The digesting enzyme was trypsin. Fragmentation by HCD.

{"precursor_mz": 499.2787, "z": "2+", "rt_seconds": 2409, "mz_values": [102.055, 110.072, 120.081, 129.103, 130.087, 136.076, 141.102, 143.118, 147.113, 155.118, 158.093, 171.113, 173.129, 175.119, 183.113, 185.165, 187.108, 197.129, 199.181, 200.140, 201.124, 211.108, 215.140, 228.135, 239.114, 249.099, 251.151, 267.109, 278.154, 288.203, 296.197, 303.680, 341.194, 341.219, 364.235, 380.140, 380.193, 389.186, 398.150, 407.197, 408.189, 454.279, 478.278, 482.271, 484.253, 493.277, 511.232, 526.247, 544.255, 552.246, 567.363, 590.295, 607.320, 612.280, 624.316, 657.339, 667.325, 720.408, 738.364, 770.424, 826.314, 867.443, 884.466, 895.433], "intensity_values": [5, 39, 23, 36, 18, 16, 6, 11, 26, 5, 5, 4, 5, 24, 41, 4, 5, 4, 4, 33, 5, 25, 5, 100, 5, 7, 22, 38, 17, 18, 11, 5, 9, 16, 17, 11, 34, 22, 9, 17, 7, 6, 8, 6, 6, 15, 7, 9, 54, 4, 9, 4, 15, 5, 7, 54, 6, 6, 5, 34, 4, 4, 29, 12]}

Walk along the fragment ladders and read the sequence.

With a charge of 2+, the precursor at m/z 499.2787 amounts to 996.543 Da as a neutral molecule.

The y ladder begins at 19.018 (water plus a proton) and is read from the C-terminus:
y1 147.113: +128.095 = K
y2 278.154: +131.041 = M
y3 407.197: +129.043 = E
y4 544.255: +137.058 = H
y5 657.339: +113.084 = L/I
y6 770.424: +113.085 = L/I
y7 884.466: +114.042 = N
The gap from the last y ion to the whole peptide (MH+) is 113.08, which corresponds to L/I

We read the b series from the N-terminus, starting from a proton (1.007):
b2 228.135: +227.128 = possibly A + R, or L/I + N, or Q + V (order not shown)
b3 341.219: +113.084 = L/I
b(n) 720.408: +379.189 = residues not identified by this step
MH+ minus water minus the last b ion: 259.13 = possibly K + M (order not shown)

We match the spectrum to LNILHEMK, calculated mass 996.543 Da. The masses do not tell L from I, so that choice is not read from the ladders.

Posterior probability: 0.99
What each peak is:
228.135,b2+
544.255,y4+
657.339,y5+
110.072,imm. H
267.109,internal HE
129.103,y1-H2O+
380.193,internal LHE
770.424,y6+
200.140,a2+
884.466,y7+
147.113,y1+
211.108,b2-NH3+
389.186,y3-H2O+
251.151,internal LH
130.087,y1-NH3+
278.154,y2+
407.197,y3+
364.235,internal ILH
341.219,b3+
493.277,internal ILHE
380.140,internal HEM-H2O
398.150,internal HEM
526.247,y4-H2O+
478.278,internal NILH
249.099,internal HE-H2O
511.232,internal LHEM
720.408,b6+
102.055,imm. E
239.114,internal HE-CO
867.443,y7-NH3+